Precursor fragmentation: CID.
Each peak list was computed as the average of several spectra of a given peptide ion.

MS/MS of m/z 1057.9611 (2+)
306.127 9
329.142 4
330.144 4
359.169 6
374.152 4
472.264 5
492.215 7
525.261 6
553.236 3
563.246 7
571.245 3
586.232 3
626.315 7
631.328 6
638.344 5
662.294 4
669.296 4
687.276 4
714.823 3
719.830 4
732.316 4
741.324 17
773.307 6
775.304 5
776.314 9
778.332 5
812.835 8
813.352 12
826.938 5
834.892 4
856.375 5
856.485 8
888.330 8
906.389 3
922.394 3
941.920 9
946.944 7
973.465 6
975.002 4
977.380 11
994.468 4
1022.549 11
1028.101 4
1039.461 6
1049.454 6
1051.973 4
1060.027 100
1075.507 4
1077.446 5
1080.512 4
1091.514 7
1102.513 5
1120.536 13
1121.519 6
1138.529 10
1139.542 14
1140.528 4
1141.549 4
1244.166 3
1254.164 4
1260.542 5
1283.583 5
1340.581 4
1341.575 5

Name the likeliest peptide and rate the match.
1. AAADPVTDGGPSVSDPDAWTDA (firm, 99%)

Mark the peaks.
741.32 = b8; 1139.54 = b13+i; 1120.54 = b13-H2O; 977.38 = y9; 1138.53 = b13; 306.13 = y3; 563.25 = y5; 492.22 = y4; 626.32 = b7; 1039.46 = b12; 359.17 = AWT internal; 1049.45 = prec-NH3(2+); 525.26 = b6; 775.30 = y7; 1260.54 = y12; 1341.58 = b15+i; 1141.55 = b13+3i; 1140.53 = b13+2i; 1340.58 = b15; 329.14 = b4; 571.25 = PDAWT internal

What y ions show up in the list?
y3, y4, y5, y7, y9 and y12.

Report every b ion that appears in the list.
b4, b6, b7, b8, b12, b13 and b15.

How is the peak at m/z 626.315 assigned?
At m/z 626.315: b7, corresponding to the first 7 residues (AAADPVT), charge 1+.